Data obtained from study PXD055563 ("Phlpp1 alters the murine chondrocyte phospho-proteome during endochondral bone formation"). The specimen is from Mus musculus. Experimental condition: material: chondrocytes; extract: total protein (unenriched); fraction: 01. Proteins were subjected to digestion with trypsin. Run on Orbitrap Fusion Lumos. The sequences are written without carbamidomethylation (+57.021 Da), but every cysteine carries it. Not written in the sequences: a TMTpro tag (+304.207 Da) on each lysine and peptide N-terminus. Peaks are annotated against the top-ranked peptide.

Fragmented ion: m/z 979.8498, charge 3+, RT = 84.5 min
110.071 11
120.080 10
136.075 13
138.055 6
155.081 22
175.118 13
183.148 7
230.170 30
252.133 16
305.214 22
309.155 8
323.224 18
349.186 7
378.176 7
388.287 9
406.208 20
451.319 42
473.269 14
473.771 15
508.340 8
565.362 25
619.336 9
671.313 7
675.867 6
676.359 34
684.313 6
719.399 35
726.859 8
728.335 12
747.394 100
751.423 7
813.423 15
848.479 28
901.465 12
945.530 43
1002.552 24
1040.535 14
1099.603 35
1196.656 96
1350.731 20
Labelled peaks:
451.319 → y1 +K
508.340 → y2 +G
565.362 → y3 +G
751.423 → y5 +GE
848.479 → y6 +P
945.530 → y7 +P
473.269 → y7++
1002.552 → y8 +G
1099.603 → y9 +P
1196.656 → y10 +P
1350.731 → y12 +PG
675.867 → y12++
619.336 → b3 +GEQ
676.359 → b4 +G
747.394 → b5 +A
901.465 → b7 +PG
719.399 → a5
155.081 → int. PG
252.133 → int. PGP
309.155 → int. GPPG
349.186 → int. PGPP
406.208 → int. PGPPG
120.080 → Imm-F
305.214 → whole tag
473.771 → y7++ isotope
Best match: GEQGAPGPSGFQGLPGPPGPPGEGGK
Confidence: high
Mods: only the fixed ones
Elemental formula: C118[13C]14H203N31[15N]4O40
Calculated mass: 2936.5278 Da
Mass error: -0.1 ppm
Intensity explained: 79%
Backbone bonds with an ion: 14 of 25
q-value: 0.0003
Organism: Mus musculus
Neutral mass: 2936.528 Da
Stretches of unproven order: G1-Q3, P6-G7, P8-L14, P15-G16, G22-E23